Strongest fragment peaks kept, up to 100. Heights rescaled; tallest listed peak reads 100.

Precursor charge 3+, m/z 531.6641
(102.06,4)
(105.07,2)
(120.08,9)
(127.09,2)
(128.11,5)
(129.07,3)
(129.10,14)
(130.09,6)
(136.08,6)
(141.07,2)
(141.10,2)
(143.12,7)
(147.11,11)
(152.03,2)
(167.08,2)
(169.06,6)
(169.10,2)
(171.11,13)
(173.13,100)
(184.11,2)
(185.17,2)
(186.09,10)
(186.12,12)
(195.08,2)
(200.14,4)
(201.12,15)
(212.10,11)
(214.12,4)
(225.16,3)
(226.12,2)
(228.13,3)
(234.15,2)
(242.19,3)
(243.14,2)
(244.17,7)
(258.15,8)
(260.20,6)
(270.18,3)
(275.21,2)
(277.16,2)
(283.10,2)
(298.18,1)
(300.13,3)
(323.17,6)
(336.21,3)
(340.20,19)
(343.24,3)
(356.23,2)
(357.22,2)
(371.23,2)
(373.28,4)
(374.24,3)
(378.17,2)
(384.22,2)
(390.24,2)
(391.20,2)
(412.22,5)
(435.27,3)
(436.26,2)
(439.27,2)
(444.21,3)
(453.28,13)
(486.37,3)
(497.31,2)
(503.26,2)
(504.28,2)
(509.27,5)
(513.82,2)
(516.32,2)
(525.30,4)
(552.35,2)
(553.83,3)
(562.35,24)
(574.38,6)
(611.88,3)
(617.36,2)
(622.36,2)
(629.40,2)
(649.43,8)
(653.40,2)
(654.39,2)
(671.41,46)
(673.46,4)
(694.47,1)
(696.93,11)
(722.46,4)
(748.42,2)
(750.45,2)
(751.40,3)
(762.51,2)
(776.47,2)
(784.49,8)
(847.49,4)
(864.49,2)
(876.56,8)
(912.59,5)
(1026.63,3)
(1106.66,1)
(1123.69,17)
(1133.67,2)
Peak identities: 173.13 a2, 671.41 y6, 562.35 y10^2, 340.20 internal PNK, 1123.69 y10, 201.12 b2, 129.10 y1-H2O, 453.28 internal PNKI, 171.11 internal IG, 696.93 y13^2, 212.10 internal PN, 147.11 y1, 258.15 b3, 784.49 y7, 143.12 internal IG-CO, 244.17 y4^2, 260.20 y2, 130.09 y1-NH3, 412.22 internal PSLN, 912.59 y8, 200.14 internal LN-CO, 525.30 internal PSLNI, 611.88 y11^2, 228.13 internal LN, 270.18 internal GLV, 553.83 b11^2, 374.24 y3, 343.24 a4, 1026.63 y9, 336.21 y6^2, 242.19 y2-H2O, 513.82 y9^2, 371.23 b4, 356.23 y3-H2O, 357.22 y3-NH3, 243.14 internal NK, 439.27 internal VPNK, 653.40 y6-H2O, 184.11 internal PN-CO, 298.18 internal IPS, 1106.66 b11
Sequence: SIGLVPNKIPSLNIK
Confidence: very high
Other candidates: none
PTMs: none | Elemental formula: C73H129N19O20 | Calculated mass: 1591.9661 Da | Error: +2.7 ppm | Bonds covered: 12 of 14 | Protein match: IMP-specific 5'-nucleotidase 1 (ISN1, A0A144A134) | Residues: 308-322 | Species: Plasmodium falciparum | Precursor neutral mass: 1591.970 Da

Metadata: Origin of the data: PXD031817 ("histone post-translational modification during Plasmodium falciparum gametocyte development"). The specimen is from Plasmodium falciparum 3D7. For digestion, trypsin was used. Measurements were performed with Q Exactive Plus as the instrument.